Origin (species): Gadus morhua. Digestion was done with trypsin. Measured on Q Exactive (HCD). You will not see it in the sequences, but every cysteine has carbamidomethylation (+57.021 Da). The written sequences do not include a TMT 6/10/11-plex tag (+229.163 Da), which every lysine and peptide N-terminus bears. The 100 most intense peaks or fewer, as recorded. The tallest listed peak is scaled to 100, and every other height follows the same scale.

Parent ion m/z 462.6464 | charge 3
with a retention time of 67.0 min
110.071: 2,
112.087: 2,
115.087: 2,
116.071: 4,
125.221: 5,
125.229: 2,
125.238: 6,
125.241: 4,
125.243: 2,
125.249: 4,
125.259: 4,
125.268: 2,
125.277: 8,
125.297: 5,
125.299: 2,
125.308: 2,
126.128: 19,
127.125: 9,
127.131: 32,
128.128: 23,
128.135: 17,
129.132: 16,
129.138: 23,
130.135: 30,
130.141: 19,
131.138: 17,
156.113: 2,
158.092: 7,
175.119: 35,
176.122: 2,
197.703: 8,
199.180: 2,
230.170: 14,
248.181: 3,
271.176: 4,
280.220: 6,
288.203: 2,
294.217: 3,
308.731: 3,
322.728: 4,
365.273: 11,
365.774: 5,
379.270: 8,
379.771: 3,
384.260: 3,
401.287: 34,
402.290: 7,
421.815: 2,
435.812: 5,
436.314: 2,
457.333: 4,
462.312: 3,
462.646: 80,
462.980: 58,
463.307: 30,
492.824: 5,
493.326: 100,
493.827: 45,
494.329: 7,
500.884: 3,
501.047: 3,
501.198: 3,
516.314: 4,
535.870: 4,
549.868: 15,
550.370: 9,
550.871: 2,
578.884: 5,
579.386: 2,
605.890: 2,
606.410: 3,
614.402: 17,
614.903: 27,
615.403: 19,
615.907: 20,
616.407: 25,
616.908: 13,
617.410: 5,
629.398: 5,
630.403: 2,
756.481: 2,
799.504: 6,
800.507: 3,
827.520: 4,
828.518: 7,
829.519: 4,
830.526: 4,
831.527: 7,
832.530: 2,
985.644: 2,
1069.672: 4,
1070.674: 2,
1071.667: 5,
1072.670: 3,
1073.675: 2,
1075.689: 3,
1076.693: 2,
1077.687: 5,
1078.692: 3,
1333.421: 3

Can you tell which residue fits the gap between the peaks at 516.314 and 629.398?
The spacing comes out at 113.084. That corresponds to leucine or isoleucine (L/I), residue mass 113.084.

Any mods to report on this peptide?
No reportable modification.

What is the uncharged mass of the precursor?
Subtract 1.00728 from the m/z and multiply the result by 3: 1384.917 Da.

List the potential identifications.
#1 KGILDLLR (99%)

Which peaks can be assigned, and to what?
112.087 immonium R-NH3; 126.128 tag reporter; 127.125 tag reporter; 127.131 tag reporter; 128.128 tag reporter; 128.135 tag reporter; 129.132 tag reporter; 129.138 tag reporter; 130.135 tag reporter; 130.141 tag reporter; 131.138 tag reporter; 158.092 y1-NH3; 175.119 y1; 176.122 y1 isotope; 230.170 whole tag; 271.176 y2-NH3; 288.203 y2; 294.217 b1 2+; 322.728 b2 2+; 379.270 b3 2+; 379.771 b3 2+ isotope; 384.260 y3-NH3; 401.287 y3; 402.290 y3 isotope; 435.812 b4 2+; 436.314 b4 2+ isotope; 462.646 prec 3+; 462.980 prec 3+ isotope; 493.326 b5 2+; 493.827 b5 2+ isotope; 494.329 b5 2+ 2nd isotope; 516.314 y4; 549.868 b6 2+; 550.370 b6 2+ isotope; 550.871 b6 2+ 2nd isotope; 606.410 b7 2+; 629.398 y5; 630.403 y5 isotope; 799.504 y7; 800.507 y7 isotope; 985.644 b5

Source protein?
Histamine N-methyltransferase (HNMT, A0A8C4YUW5), residues 260 to 267.

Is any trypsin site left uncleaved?
The chain stayed uncut after K1, which makes 1.